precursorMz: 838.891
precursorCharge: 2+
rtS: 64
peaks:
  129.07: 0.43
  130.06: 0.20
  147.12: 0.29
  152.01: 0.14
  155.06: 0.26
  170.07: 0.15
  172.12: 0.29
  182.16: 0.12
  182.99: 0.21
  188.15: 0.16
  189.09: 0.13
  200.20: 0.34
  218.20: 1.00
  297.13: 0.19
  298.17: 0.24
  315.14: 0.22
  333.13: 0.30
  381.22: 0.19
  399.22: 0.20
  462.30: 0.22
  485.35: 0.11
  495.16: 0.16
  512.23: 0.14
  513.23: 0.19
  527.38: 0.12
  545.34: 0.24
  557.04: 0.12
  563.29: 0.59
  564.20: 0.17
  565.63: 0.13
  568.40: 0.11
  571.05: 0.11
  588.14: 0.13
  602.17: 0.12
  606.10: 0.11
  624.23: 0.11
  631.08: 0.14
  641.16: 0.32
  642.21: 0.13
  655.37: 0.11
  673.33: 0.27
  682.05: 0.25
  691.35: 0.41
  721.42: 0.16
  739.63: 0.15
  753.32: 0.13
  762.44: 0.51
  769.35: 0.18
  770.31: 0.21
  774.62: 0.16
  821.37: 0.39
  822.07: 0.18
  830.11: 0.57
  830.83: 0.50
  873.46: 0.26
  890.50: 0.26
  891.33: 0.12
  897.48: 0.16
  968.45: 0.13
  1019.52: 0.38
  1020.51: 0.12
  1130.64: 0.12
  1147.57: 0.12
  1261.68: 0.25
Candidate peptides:
1) QADTNQEQAKTEDAK 99%
Mods: none | Formula: C66H109N21O30 | Intensity explained: 65% | Cleavages seen: 13 of 14 | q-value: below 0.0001 | Neutral mass: 1675.767 Da
Marked peaks: y1+ at 147.12, y2+ at 218.20, y3+ at 333.13, y4+ at 462.30, y5+ at 563.29, y6+ at 691.35, y7+ at 762.44, y8+ at 890.50, y9+ at 1019.52, y10+ at 1147.57, y11+ at 1261.68, y12++ at 682.05, y13++ at 739.63, b3+ at 315.14, y1-H2O+ at 129.07, y8-NH3+ at 873.46, b2-H2O+ at 182.16, b3-H2O+ at 297.13, b3-NH3+ at 298.17, b4-NH3+ at 399.22, b5-H2O+ at 512.23, b5-NH3+ at 513.23, b7-H2O+ at 769.35, b7-NH3+ at 770.31, b8-H2O+ at 897.48, b9-H2O+ at 968.45, a2+ at 172.12, b2+ or y2-H2O+ at 200.20, precursor-H2O++ at 830.11, precursor-NH3++ at 830.83, y5+ M+1 at 564.20, y8+ M+1 at 891.33, y9+ M+1 at 1020.51

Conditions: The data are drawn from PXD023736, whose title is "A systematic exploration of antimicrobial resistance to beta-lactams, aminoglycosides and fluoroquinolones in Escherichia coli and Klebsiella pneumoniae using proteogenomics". Biological source: Escherichia coli. Experimental condition: material: cell pellet; medium: Mueller-Hinton II broth; time: overnight culture. The sample was digested using trypsin. Fragmentation was carried out by HCD, with Orbitrap Fusion Lumos as the instrument. MS2 resolution: low (0.5 m/z tolerance).